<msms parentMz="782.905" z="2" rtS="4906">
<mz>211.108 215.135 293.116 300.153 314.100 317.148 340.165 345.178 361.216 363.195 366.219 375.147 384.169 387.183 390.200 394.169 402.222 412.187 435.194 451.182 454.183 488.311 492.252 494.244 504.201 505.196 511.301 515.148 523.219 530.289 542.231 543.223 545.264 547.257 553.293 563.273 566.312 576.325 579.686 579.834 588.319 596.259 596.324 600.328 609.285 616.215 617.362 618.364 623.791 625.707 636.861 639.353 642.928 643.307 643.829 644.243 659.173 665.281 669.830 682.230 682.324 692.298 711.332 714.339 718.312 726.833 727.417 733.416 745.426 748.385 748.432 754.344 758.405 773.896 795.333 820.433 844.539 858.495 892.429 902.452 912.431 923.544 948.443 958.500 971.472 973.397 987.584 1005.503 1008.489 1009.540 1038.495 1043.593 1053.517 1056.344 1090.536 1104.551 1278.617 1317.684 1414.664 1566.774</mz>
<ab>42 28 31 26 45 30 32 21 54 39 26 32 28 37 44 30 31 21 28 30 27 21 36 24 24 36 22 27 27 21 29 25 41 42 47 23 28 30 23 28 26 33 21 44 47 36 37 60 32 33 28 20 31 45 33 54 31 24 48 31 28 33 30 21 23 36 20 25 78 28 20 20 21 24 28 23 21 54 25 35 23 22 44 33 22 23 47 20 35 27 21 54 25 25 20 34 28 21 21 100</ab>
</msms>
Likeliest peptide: ASEFSGQIQELLSR (90%)
Mods: none
Chemical formula: C67H109N19O24
Calculated mass: 1563.7893 Da
Backbone bonds with an ion: 7 of 13
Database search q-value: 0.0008
Source protein: Uncharacterized derlin-like protein C365.08c (SPBC365.08c, Q9Y7Y0)
Protein positions: 2-15
Stretches of unproven order: A1-E3, G6-Q7, L11-R14
Peak labels: {"488.311": "y4", "617.362": "y5", "745.426": "y6", "858.495": "y7", "1043.593": "y9", "639.353": "y11^2+", "435.194": "b4", "948.443": "b9", "600.328": "y5-NH3", "727.417": "y6-H2O", "504.201": "b5-H2O", "773.896": "precursor-H2O^2+"}

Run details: Sampled organism(s): Schizosaccharomyces pombe 927. Conditions of this sample: material: mitochondria; extract: anti-cMyc immunoprecipitate. The proteins underwent trypsin digestion. Instrument of acquisition: timsTOF Pro.